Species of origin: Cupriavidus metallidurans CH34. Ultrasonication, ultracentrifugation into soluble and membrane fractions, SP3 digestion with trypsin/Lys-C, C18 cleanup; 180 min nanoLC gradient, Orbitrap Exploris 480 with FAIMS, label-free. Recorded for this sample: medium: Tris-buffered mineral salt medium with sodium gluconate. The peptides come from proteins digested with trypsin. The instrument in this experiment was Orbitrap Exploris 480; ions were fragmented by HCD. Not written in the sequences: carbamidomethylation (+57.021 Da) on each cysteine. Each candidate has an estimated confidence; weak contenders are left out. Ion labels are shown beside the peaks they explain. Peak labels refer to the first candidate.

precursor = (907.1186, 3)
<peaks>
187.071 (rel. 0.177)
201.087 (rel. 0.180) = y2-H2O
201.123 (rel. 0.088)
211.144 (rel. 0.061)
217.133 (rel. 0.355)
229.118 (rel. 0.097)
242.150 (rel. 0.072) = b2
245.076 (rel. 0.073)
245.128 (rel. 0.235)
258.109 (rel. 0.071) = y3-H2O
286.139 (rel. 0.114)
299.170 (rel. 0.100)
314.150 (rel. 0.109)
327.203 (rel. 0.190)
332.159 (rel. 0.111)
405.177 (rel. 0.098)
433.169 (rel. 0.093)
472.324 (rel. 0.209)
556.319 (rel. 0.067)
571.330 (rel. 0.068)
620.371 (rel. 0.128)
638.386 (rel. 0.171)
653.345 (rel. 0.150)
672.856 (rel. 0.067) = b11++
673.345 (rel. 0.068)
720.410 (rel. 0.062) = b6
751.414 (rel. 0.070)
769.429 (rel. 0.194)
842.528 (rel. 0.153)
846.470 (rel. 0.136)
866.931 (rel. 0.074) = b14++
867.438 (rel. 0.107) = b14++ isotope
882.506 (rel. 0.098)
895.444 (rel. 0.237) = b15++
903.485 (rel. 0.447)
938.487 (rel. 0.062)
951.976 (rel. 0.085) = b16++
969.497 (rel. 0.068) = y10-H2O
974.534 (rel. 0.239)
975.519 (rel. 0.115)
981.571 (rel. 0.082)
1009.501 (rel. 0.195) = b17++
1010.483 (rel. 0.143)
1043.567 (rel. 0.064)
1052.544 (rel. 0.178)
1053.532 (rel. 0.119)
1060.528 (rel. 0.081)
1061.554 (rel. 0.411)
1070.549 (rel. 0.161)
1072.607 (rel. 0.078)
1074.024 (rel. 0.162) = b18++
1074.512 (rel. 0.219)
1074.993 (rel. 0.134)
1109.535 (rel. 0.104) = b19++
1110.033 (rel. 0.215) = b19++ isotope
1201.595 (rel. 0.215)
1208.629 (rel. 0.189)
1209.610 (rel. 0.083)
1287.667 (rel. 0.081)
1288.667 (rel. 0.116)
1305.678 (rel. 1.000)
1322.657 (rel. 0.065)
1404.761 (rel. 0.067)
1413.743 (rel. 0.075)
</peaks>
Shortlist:
  IQEVHLLTLHCLCDGIDEALLGEA (probable, 90%)
Chemical formula: C117H191N31O39S2
Explained intensity: 18%
Backbone bonds with an ion: 9 of 23
Protein: Phosphoheptose isomerase (yraO, Q1LHS5)
Location: 172-195
Species: Cupriavidus metallidurans
Order not fixed by the main ion series: I1-Q2, E3-L6, L7-C11, L12-D14, L20-A24